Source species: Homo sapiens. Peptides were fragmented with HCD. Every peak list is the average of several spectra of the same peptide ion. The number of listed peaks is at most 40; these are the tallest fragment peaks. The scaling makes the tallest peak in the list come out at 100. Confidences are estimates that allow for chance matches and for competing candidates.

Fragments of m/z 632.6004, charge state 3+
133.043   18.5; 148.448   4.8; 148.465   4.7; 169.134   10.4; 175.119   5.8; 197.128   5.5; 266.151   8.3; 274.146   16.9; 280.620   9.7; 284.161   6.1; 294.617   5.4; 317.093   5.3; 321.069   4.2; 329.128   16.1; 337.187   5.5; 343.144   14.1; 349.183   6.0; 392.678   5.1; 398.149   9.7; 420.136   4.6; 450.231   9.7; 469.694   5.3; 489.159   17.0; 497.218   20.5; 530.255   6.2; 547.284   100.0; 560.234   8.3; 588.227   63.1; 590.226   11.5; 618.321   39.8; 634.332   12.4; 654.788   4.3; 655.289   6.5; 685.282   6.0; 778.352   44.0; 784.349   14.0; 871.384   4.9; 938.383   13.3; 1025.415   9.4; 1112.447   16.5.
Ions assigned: y1 +R (175.119), y3 +SS (349.183), y4 +T (450.231), y5 +P (547.284), y5 2+ (274.146), y6 +A (618.321), y7 +C(+57.02) (778.352), y8 +C(+57.02) (938.383), y8 2+ (469.694), y9 +S (1025.415), y10 +S (1112.447), y12 2+ +PV (654.788), b3 +PAC(+57.02) (329.128), b4 +C(+57.02) (489.159), b5 +V (588.227), b6 +P (685.282), b7 +V (784.349), b8 +S (871.384), y5-NH3 (530.255), a5 (560.234), int(VP-CO) (169.134), int(VP) (197.128), int(PVS-H2O) (266.151), int(PVS) (284.161), int(C(+57.02)C(+57.02)) (321.069), int(C(+57.02)C(+57.02)V) (420.136), immonium C(cam) (133.043), y12 2+ iso1 (655.289)
Top candidate: PAC(+57.02)C(+57.02)VPVSSC(+57.02)C(+57.02)APTSSR
Conf.: almost certain, 99%
Not ruled out: none close
Mods: carbamidomethylation on C3, carbamidomethylation on C4, carbamidomethylation on C10 and carbamidomethylation on C11 | Elemental formula: C73H122N24O27S4 | Calculated mass: 1894.7794 Da | Cleavages seen: 13 of 16 | From protein: Keratin-associated protein 10-9 (KRTAP10-9, P60411) | Species: Homo sapiens